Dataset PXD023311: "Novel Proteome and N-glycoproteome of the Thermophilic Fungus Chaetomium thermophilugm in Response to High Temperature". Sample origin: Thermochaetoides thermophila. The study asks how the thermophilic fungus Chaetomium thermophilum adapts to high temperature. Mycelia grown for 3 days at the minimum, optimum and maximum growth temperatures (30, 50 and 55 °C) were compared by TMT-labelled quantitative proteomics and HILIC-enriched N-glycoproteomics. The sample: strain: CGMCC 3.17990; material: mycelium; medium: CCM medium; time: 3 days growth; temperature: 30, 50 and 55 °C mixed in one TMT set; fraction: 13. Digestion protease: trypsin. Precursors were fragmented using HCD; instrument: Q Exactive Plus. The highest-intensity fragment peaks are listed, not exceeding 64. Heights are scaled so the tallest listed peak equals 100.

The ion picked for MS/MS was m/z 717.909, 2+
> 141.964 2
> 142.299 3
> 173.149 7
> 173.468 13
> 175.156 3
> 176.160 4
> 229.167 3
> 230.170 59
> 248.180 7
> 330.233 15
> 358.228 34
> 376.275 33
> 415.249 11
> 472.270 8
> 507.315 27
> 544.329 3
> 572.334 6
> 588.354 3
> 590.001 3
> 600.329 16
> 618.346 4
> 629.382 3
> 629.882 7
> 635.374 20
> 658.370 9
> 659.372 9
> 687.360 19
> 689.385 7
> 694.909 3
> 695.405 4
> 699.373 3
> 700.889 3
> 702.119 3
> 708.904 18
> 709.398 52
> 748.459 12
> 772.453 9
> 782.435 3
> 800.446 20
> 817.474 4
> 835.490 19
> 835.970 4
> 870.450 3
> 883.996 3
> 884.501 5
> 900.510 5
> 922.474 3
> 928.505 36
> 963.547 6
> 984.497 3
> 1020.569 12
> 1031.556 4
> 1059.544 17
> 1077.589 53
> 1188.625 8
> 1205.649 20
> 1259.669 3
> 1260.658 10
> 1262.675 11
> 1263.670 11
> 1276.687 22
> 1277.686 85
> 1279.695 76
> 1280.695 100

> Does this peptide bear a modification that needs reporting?
Modified: yes (a TMT 6/10/11-plex tag on the N-terminus and a TMT 6/10/11-plex tag on K9).

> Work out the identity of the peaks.
230.170 intact tag | 330.233 a1 | 358.228 b1 | 376.275 y1 | 415.249 b2 | 472.270 b3 | 507.315 y2 | 572.334 a4 | 600.329 b4 | 618.346 y3-NH3 | 635.374 y3 | 687.360 b5 | 708.904 prec-H2O^2 | 709.398 prec-NH3^2 | 748.459 y4 | 772.453 a6 | 782.435 b6-H2O | 800.446 b6 | 817.474 y5-H2O | 835.490 y5 | 900.510 a7 | 928.505 b7 | 963.547 y6 | 1020.569 y7 | 1059.544 b8 | 1077.589 y8

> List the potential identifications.
[TMT6plex]-QGGQSLQMK[TMT6plex]
Probability: 99%
Alternative assignments: none

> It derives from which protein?
Obg-like ATPase 1 (CTHT_0053310, G0SDX2, Chaetomium thermophilum), residues 310 to 318.